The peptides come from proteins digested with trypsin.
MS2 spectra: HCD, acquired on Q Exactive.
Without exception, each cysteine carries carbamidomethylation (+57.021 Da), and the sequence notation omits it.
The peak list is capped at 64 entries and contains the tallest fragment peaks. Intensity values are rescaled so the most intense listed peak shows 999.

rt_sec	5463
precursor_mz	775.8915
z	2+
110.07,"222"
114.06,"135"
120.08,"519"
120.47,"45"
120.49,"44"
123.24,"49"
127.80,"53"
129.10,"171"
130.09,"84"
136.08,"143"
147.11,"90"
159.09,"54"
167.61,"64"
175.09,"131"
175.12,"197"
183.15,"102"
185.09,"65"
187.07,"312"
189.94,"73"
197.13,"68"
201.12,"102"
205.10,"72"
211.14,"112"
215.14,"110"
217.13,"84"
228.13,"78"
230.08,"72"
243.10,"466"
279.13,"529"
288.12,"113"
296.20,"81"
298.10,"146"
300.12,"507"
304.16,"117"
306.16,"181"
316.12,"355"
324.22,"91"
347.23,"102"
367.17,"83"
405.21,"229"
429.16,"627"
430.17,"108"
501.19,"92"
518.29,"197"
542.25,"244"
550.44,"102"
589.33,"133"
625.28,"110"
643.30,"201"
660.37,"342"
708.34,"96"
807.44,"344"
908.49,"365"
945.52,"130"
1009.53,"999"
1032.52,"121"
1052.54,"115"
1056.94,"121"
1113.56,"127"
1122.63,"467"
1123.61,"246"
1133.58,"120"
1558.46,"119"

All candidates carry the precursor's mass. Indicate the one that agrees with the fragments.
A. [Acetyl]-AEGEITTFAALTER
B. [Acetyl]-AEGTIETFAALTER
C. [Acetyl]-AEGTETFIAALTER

The answer is A, [Acetyl]-AEGEITTFAALTER.

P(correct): 0.99
Explained peaks: b(1) (114.06); F immonium (120.08); y(1) (175.12); int(EG) (187.07); int(IT-H2O) (197.13); int(IT) (215.14); b(2) (243.10); int(EGE-H2O) (298.10); b(3) (300.12); y(2) (304.16); int(EGE) (316.12); y(3) (405.21); b(4) (429.16); y(4) (518.29); b(5) (542.25); y(5) (589.33); b(6)-H2O (625.28); b(6) (643.30); y(6) (660.37); y(7) (807.44); y(8) (908.49); y(9) (1009.53); y(10) (1122.63)